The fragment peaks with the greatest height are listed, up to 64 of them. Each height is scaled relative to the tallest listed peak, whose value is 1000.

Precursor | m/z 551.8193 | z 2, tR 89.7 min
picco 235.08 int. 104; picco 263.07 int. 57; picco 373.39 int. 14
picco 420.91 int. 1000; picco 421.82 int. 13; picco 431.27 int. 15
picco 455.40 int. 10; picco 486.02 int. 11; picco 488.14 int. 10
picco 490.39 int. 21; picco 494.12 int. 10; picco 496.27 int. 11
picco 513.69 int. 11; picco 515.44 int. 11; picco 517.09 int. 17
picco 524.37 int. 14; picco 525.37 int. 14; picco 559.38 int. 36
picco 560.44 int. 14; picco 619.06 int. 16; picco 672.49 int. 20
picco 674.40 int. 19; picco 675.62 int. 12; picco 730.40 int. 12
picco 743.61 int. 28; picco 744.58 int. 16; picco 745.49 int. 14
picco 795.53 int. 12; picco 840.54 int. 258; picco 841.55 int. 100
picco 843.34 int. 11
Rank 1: DFPALWLLK (99%)
Mods: none
Chemical formula: C56H83N11O12
Calculated mass: 1101.6223 Da
Mass error: +1.6 ppm
Share of listed intensity explained: 84%
Cleavages seen: 3 of 8
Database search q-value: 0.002
Measured neutral mass: 1101.624 Da
Peptide ends: one end was not made by the enzyme
Order taken from the database: D1-F2, A4-L5, W6-K9
Peak annotations: y7++ = 420.91, y7 = 840.54, a2 = 235.08, y7 iso1 = 841.55, b2 = 263.07, y4 = 559.38, y6 = 743.61, y6 iso1 = 744.58, y4 iso1 = 560.44

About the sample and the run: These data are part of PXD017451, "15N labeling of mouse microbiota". Sample conditions: organism: Mus musculus gut microbiota; material: stool; treatment: 15N-labelled diet; mixture: labelled sample plus unlabelled day 0 reference. Proteolysis was carried out with trypsin. Acquisition details: instrument LTQ Orbitrap Elite, fragmentation CID. Expect fragment mass errors of up to 0.5 m/z.